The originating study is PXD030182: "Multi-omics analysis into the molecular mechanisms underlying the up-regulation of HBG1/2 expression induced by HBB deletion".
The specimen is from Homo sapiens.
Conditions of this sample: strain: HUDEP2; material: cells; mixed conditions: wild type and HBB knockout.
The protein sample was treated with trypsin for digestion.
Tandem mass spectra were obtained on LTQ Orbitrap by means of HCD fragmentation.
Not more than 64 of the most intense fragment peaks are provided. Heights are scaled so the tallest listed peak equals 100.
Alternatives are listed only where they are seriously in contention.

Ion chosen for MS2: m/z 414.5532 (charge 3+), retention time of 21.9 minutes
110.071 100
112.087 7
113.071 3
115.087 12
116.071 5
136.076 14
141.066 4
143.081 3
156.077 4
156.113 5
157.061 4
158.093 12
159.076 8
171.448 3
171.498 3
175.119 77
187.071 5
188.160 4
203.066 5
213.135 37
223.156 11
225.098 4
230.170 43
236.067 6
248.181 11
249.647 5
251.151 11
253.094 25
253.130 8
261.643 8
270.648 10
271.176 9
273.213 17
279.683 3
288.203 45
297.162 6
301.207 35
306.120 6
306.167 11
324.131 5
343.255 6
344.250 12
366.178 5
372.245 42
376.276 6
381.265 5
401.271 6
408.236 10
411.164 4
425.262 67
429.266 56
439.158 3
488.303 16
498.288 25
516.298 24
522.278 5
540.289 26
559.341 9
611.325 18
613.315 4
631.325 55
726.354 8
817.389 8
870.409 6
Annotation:
  175.119 y1
  288.203 y2
  425.262 y3
  213.135 y3++
  540.289 y4
  270.648 y4++
  611.325 y5
  306.167 y5++
  726.354 y6
  870.409 y8
  301.207 b1
  372.245 b2
  429.266 b3
  516.298 b4
  631.325 b5
  817.389 b7
  158.093 y1-NH3
  271.176 y2-NH3
  408.236 y3-NH3
  522.278 y4-H2O
  261.643 y4-H2O++
  297.162 y5-H2O++
  498.288 b4-H2O
  613.315 b5-H2O
  273.213 a1
  344.250 a2
  401.271 a3
  488.303 a4
  159.076 int DA-CO
  187.071 int DA
  203.066 int SD
  223.156 int HL-CO
  225.098 int DH-CO
  251.151 int HL
  253.094 int DH
  324.131 int ADH
  366.178 int DHL
  439.158 int DADH
  110.071 immonium H
  112.087 immonium R-NH3
  230.170 intact tag
Peptide: [TMT6plex]-AAGSDADHLR, 99%
Molecular formula: C48[13C]4H85N16[15N]O18 | Theoretical neutral mass: 1240.6363 Da | Precursor error: +1.2 ppm | Explained intensity: 87% | Cleavages seen: 9 of 9 | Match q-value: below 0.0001 | Observed mass: 1240.638 Da | Stretches of unproven order: none